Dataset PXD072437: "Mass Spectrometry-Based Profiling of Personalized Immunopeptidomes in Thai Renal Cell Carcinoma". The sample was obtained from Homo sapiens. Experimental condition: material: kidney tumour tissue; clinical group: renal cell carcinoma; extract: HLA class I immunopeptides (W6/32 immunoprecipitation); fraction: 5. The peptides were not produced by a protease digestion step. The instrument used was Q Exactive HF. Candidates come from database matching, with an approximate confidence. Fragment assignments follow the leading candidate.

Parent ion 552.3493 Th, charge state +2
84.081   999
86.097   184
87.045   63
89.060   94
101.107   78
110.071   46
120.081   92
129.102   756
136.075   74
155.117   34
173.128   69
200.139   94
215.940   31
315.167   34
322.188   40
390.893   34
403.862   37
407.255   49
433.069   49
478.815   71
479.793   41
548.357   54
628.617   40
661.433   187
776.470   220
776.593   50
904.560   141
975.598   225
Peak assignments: {"immonium K-17": 84.08, "immonium L/I": 86.10, "a1": 101.11, "immonium F": 120.08, "b2": 200.14, "internal AKD": 315.17, "y2": 322.19, "y8-17^2": 479.79, "y4": 548.36, "y5": 661.43, "y6": 776.47, "y7": 904.56, "y8": 975.60}
Peptide candidates:
* KAKDLILRF (prob. 80%)
* KAKDIIRFL (prob. 20%)
Measured neutral mass: 1102.684 Da